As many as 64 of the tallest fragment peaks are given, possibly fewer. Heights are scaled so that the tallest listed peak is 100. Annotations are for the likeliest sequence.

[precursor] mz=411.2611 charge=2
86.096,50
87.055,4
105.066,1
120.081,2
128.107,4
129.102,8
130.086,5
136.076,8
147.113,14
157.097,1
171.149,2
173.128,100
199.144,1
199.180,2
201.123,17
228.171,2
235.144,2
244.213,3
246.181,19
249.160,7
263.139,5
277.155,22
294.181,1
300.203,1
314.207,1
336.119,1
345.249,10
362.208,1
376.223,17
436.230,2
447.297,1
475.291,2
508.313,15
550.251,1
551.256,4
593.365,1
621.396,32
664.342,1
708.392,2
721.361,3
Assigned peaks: {"y1 +K": 147.11, "y2 +V": 246.18, "y3 +V": 345.25, "y4 +Y": 508.31, "y5 +I": 621.40, "b2 +SI": 201.12, "b3 +I": 314.21, "y1-H2O": 129.10, "y1-NH3": 130.09, "y2-H2O": 228.17, "a2": 173.13, "internal-VV-CO": 171.15, "internal-VV": 199.14, "internal-YV-CO": 235.14, "internal-IY-CO": 249.16, "internal-YV": 263.14, "internal-IY": 277.16, "internal-YVV": 362.21, "internal-IYV": 376.22, "internal-IYVV": 475.29, "Imm-L/I": 86.10, "Imm-Y": 136.08}
ID: SIIYVVK
ID confidence: 0.99
Modified residues: none
Formula: C40H68N8O10
Calculated mass: 820.5058 Da
Protein's organism: Entamoeba histolytica
Measured neutral mass: 820.508 Da
Order not shown by the fragments: S1-I2

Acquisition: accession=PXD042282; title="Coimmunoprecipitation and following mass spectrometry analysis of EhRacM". Sampled organism(s): Entamoeba histolytica HM-1:IMSS. Sample details: strain: HM-1:IMSS; material: trophozoites; genotype: empty vector (pEhEx-HA mock); treatment: DSP crosslinking; medium: BIS medium; extract: anti-HA co-immunoprecipitation eluate. Digest: trypsin. Spectra were acquired on Orbitrap Fusion Lumos.